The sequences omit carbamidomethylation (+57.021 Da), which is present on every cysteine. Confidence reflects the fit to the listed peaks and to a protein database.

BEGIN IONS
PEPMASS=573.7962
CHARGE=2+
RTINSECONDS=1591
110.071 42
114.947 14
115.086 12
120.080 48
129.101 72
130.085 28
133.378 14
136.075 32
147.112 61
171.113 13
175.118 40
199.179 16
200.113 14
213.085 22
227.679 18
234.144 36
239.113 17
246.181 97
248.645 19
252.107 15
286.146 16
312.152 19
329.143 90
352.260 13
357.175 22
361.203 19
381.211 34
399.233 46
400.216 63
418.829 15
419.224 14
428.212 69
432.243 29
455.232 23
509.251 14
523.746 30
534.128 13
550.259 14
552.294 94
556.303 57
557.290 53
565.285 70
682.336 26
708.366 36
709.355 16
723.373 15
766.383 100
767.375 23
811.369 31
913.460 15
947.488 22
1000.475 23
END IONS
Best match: [Carbamyl]-RPSAPVDFSK
Match confidence: 80%
Could also be: another sequence or form - 20%
Ions assigned:
ion	m/z
Imm-F	120.08
y1-H2O	129.10
y1-NH3	130.09
y1	147.11
b1	200.11
y2	234.14
internal PVD	312.15
y3	381.21
b4	455.23
b5	552.29
prec-NH3++	565.29
b7	766.38
b8	913.46
y9	947.49
b9	1000.48

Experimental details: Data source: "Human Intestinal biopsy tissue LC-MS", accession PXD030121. Taxon: Homo sapiens. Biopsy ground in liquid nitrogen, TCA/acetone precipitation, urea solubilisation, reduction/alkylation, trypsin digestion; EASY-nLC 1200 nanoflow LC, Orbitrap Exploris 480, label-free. Conditions of this sample: material: colon biopsy tissue; clinical group: severe ulcerative colitis; treatment: none (no infliximab history). The protease used was trypsin. These are HCD spectra acquired on Orbitrap Exploris 480.